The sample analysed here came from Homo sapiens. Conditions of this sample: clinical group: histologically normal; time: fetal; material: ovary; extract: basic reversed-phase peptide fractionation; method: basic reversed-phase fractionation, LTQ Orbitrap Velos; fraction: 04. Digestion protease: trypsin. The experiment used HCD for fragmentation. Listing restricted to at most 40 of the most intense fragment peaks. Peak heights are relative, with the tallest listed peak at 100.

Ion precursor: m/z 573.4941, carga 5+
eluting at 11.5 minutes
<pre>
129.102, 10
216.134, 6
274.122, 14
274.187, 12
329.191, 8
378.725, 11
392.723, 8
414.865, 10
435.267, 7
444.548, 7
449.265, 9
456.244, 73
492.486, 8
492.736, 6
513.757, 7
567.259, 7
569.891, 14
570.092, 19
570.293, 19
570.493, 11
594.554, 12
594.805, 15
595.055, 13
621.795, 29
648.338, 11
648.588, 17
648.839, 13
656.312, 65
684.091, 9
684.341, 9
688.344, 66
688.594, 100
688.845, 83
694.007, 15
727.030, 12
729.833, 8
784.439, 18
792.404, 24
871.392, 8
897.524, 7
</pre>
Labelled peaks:
- 274.187: y2
- 456.244: y8 2+
- 513.757: y9 2+
- 621.795: y11 2+
- 414.865: y11 3+
- 729.833: y13 2+
- 871.392: y16 2+
- 656.312: y18 3+
- 694.007: y19 3+
- 727.030: y20 3+
- 792.404: y22 3+
- 274.122: b2
- 784.439: b7
- 392.723: b7 2+
- 897.524: b8
- 449.265: b8 2+
- 569.891: precursor-H2O 5+
- 570.092: precursor-NH3 5+
- 216.134: int SK
- 570.293: precursor-NH3 5+ 13C
- 570.493: precursor-NH3 5+ 13C2
Best candidate: IC(cam)SKPVVLPKGPESESEDHRASGEVR
P(correct): 90%
PTMs: carbamidomethylation on C2
Error: +1.6 ppm
Intensity explained: 49%
Protein match: DNA-dependent protein kinase catalytic subunit (PRKDC, P78527)
Residues: 490-515
Taxon: Homo sapiens
Measured neutral mass: 2862.434 Da
Residues the ladder does not order: I1-C2, S3-K4, P5-V6, P9-K10, G11-E13, S14-E15, S16-E17, H19-E24, V25-R26